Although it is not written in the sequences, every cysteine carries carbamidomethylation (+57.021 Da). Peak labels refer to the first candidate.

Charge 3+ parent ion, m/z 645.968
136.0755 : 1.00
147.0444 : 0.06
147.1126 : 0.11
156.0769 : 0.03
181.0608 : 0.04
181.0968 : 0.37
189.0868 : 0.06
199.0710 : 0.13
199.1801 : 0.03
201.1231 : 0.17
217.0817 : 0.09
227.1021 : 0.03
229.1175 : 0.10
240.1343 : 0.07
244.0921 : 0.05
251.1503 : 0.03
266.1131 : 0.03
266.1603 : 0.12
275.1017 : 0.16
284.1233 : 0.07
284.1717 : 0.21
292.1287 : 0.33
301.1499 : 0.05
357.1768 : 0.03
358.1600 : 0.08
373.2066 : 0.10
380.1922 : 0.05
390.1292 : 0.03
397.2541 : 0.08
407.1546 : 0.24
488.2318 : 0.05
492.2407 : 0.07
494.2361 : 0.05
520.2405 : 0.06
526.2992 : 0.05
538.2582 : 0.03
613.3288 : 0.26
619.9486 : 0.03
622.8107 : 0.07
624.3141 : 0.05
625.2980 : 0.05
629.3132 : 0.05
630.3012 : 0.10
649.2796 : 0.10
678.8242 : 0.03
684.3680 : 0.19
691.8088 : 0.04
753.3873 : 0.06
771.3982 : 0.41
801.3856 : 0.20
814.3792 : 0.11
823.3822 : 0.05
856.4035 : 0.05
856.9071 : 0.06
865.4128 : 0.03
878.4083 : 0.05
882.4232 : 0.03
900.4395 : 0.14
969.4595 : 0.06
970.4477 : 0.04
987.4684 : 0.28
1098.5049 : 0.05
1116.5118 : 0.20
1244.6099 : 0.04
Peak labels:
136.0755  immonium Y
147.1126  y1
189.0868  internal ES-CO
199.0710  internal ES-H2O
201.1231  internal DI-CO
217.0817  internal ES
229.1175  internal DI
244.0921  internal QD
251.1503  internal LH
266.1603  y2-H2O
284.1717  y2
357.1768  internal QDI
358.1600  internal DIE
380.1922  internal ELH
397.2541  y3
494.2361  y9^2
526.2992  y4
613.3288  y5
622.8107  y11^2
684.3680  y6
753.3873  y7-H2O
771.3982  y7
801.3856  y14^2
856.4035  y15-H2O^2
856.9071  y15-NH3^2
865.4128  y15^2
882.4232  y8-H2O
900.4395  y8
969.4595  y9-H2O
970.4477  y9-NH3
987.4684  y9
1098.5049  y10-H2O
1116.5118  y10
1244.6099  y11
Rank 1: (+43.01)-YQDIEKESESASELHK - likely, 80%; alternatively YQDIEK(+43.01)ESESASELHK - long shot, 20%
Protein's organism: Homo sapiens
Precursor neutral mass: 1934.882 Da

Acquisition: Sample: Homo sapiens. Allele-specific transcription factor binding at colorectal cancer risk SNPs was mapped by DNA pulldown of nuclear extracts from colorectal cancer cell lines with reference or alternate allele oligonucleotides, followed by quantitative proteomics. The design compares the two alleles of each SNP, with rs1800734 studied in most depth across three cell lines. Sample conditions: strain: LoVo. Proteins were proteolysed with trypsin. For these spectra the fragmentation method was HCD.